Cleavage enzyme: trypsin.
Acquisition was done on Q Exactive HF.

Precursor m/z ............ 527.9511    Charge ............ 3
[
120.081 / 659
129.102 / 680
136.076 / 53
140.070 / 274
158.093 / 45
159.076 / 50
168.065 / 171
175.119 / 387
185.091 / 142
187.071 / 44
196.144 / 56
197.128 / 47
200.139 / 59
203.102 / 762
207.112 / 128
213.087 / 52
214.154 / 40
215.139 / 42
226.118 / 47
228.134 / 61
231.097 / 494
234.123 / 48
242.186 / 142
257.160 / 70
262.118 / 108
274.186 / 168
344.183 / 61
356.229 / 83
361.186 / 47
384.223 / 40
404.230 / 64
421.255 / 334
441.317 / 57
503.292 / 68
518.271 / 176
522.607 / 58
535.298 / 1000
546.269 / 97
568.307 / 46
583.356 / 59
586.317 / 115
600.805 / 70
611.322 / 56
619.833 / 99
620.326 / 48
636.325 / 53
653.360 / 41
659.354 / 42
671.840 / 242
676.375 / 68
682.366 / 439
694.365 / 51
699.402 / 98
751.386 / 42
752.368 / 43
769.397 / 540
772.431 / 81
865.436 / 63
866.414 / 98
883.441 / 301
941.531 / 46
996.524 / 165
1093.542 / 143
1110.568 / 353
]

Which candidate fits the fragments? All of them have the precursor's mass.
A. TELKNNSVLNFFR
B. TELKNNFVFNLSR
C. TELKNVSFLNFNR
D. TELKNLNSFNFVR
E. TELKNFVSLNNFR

Candidate D. b and y ions that find a matching peak: 8 for A, 8 for B, 9 for C, 15 for D and 8 for E.

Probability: 99%
Assignments:
120.081  immonium F
158.093  y1-NH3
175.119  y1
200.139  int. NL-CO
203.102  a2
213.087  b2-H2O
228.134  int. NL
231.097  b2
234.123  int. FN-CO
242.186  int. LK
257.160  y2-NH3
262.118  int. FN
274.186  y2
344.183  b3
356.229  int. LKN
361.186  int. NFV
404.230  y3-NH3
421.255  y3
518.271  y4-NH3
535.298  y4
568.307  b5-H2O
586.317  b5
611.322  y10-NH3^2
619.833  y10^2
676.375  y11^2
682.366  y5
699.402  b6
751.386  y6-H2O
752.368  y6-NH3
769.397  y6
865.436  y7-H2O
866.414  y7-NH3
883.441  y7
996.524  y8
1093.542  y9-NH3
1110.568  y9